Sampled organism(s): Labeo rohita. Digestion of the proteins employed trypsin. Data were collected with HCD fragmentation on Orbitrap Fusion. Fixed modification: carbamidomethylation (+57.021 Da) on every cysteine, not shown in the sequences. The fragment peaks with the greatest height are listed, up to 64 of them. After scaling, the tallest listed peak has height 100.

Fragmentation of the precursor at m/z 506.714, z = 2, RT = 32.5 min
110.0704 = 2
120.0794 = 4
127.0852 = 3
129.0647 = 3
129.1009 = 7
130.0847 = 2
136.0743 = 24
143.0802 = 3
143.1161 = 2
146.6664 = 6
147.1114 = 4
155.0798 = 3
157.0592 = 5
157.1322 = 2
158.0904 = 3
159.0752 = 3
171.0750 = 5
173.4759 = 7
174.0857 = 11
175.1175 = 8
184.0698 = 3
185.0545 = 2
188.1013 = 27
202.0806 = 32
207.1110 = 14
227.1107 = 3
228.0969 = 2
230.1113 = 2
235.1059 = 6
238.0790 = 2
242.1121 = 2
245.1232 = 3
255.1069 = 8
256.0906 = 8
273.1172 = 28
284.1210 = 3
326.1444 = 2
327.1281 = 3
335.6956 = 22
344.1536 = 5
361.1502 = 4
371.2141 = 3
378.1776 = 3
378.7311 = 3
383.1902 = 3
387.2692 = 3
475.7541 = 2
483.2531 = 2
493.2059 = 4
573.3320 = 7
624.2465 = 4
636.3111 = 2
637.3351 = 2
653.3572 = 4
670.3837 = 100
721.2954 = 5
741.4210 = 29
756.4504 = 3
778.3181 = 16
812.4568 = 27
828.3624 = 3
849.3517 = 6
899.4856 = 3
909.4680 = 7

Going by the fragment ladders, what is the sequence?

The precursor at m/z 506.714, charge 2+, has a neutral mass of 1011.413 Da.

Here is the y series, read from the C-terminus and starting from water plus a proton (19.018):
y1 147.1114: +128.0936 = K
y3 378.1776: +231.0662 = a gap consistent with A + C(+57.02)
y4 493.2059: +115.0283 = D
y5 624.2465: +131.0406 = M
y6 721.2954: +97.0489 = P
y7 778.3181: +57.0227 = G
y8 849.3517: +71.0336 = A
Gap between the last y ion and the whole peptide (MH+): 163.07 = Y

Putting the steps together: YAGPMD<231.0662>K. This is not a full sequence.

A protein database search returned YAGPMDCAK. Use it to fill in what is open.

Gap 231.0662 -> C[Carbamidomethyl]A (231.068)
Whole peptide: calculated 1011.415 Da, measured 1011.413.

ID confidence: 0.99
Peak assignments: 147.1114 = y1, 378.1776 = y3, 493.2059 = y4, 624.2465 = y5, 721.2954 = y6, 361.1502 = y6^2+, 778.3181 = y7, 849.3517 = y8, 235.1059 = b2, 129.1009 = y1-H2O, 130.0847 = y1-NH3, 207.1110 = a2, 136.0743 = imm(Y)